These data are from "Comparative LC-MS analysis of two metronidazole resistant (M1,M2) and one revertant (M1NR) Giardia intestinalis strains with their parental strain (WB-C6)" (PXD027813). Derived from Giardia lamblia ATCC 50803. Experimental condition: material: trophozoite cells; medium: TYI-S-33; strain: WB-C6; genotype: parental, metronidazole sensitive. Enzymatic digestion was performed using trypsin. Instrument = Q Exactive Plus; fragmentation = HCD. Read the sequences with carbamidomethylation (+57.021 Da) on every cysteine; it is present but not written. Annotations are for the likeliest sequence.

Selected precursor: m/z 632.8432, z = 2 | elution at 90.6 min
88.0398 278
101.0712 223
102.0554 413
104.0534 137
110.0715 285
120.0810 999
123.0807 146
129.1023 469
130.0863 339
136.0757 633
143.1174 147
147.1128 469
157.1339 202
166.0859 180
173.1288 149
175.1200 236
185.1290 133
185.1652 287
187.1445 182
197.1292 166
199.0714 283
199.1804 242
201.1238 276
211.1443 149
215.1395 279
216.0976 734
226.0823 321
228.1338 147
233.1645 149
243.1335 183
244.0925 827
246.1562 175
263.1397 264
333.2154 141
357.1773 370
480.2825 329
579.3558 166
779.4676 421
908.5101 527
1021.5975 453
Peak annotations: 147.1128 [y1], 333.2154 [y3], 480.2825 [y4], 579.3558 [y5], 779.4676 [y7], 908.5101 [y8], 1021.5975 [y9], 244.0925 [b2], 357.1773 [b3], 129.1023 [y1-H2O], 130.0863 [y1-NH3], 226.0823 [b2-H2O], 216.0976 [a2], 173.1288 [int SL-CO], 201.1238 [int SL], 215.1395 [int EL-CO], 243.1335 [int EL], 102.0554 [immonium E], 120.0810 [immonium F]
Rank 1: NELESLVFSVK
Confidence in the match: secure, 99%
PTMs: none; Formula: C57H93N13O19; Calculated mass: 1263.6711 Da; From protein: Cytosolic heat shock protein 70 (GL50803_0088765, A8BCR6); Location: 549-559; Protein's organism: Giardia intestinalis; Neutral mass: 1263.672 Da